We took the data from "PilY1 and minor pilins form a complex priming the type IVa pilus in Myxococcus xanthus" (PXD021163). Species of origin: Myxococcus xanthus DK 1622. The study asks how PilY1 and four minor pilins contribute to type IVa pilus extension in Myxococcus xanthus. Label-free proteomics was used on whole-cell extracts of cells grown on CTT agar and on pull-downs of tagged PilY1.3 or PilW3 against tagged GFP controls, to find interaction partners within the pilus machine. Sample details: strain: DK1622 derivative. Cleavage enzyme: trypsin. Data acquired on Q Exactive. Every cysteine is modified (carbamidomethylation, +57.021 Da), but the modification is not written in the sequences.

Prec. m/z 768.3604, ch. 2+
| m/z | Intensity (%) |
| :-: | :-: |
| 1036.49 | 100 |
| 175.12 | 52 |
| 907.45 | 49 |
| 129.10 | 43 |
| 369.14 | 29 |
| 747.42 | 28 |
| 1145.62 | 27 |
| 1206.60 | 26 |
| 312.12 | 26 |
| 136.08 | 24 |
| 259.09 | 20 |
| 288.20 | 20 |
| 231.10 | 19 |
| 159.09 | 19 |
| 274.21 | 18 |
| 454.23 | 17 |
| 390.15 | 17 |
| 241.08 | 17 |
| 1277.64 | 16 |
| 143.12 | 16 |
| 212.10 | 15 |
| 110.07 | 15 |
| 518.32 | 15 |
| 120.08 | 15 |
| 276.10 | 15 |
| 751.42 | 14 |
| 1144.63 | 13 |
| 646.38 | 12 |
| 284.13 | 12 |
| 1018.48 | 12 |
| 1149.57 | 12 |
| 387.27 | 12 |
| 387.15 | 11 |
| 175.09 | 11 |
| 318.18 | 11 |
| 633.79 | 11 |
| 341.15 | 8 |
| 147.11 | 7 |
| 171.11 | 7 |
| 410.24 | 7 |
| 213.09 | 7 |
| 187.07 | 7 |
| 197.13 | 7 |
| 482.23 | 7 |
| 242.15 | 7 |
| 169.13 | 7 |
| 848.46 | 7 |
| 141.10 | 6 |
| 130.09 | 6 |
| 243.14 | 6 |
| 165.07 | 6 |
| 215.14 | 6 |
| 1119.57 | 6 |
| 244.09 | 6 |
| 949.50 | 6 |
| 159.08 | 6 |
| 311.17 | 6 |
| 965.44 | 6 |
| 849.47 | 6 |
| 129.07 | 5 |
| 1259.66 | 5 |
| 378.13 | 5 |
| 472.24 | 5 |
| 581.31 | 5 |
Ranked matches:
1. EEAGIECTQMVLR, 99%
Modifications: only the fixed ones
Elemental formula: C62H106N18O23S2
Precursor error: -3.7 ppm
Matched intensity: 59%
Cleavages seen: 11 of 12
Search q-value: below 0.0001
From protein: Mutator mutT protein (mutT, Q1D5H7)
Residues: 61-73
Species: Myxococcus xanthus
Precursor neutral mass: 1534.706 Da
Order taken from the database: none
Labelled peaks: 175.12 -> y1 | 288.20 -> y2 | 387.27 -> y3 | 518.32 -> y4 | 646.38 -> y5 | 747.42 -> y6 | 907.45 -> y7 | 454.23 -> y7^2 | 1036.49 -> y8 | 1149.57 -> y9 | 1206.60 -> y10 | 1277.64 -> y11 | 259.09 -> b2 | 387.15 -> b4 | 1018.48 -> y8-18 | 241.08 -> b2-18 | 312.12 -> b3-18 | 369.14 -> b4-18 | 482.23 -> b5-18 | 231.10 -> a2 | 129.07 -> int(AG) | 143.12 -> int(GI-28) | 171.11 -> int(GI) | 215.14 -> int(IE-28) | 242.15 -> int(AGI) | 243.14 -> int(IE) | 390.15 -> int(CTQ)